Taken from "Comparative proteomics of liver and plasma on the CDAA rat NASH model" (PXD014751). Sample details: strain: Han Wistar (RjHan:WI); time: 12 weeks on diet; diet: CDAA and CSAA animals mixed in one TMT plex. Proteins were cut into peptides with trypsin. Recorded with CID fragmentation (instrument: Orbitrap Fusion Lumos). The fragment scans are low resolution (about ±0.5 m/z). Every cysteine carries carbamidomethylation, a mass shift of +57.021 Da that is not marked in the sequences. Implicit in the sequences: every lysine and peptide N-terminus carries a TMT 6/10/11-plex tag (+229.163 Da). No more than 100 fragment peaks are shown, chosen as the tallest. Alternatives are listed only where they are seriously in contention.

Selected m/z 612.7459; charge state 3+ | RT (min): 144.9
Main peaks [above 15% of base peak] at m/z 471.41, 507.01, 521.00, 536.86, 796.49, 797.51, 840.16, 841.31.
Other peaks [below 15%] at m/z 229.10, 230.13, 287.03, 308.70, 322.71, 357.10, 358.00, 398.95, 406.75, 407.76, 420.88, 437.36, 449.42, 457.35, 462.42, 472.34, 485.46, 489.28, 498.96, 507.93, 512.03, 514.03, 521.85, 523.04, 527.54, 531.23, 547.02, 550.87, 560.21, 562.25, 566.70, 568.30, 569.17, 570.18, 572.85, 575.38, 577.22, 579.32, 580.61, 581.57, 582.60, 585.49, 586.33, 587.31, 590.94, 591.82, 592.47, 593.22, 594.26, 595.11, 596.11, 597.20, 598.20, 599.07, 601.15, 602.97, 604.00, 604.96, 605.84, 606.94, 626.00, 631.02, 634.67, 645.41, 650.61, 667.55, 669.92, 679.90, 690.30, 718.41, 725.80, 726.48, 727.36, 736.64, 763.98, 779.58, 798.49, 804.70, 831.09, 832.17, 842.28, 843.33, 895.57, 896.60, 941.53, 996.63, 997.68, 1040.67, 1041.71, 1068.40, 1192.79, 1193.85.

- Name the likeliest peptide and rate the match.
  GKPVTVPLKPL
Certainty: confident, 99%
Other contenders: nothing close

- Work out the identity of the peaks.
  {"b9+++": 536.86, "b6++": 521.00, "y5": 796.49, "b5++": 471.41, "y5 isotope": 797.51, "b9++": 804.70, "y3-H2O": 568.30, "b4++": 420.88, "b6": 1040.67, "y3": 586.33, "y7++": 498.96, "y5++": 398.95, "b8++": 626.00, "y6": 895.57, "y2": 229.10, "y7": 996.63, "b5": 941.53, "b6 isotope": 1041.71, "y6 isotope": 896.60, "y7 isotope": 997.68, "y3 isotope": 587.31}

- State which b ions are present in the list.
  b4, b5, b6, b8 and b9.

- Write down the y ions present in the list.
  y2, y3, y5, y6 and y7.

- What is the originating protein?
  Hydroxyacid-oxoacid transhydrogenase, mitochondrial (Adhfe1, Q4QQW3), residues 171 to 181.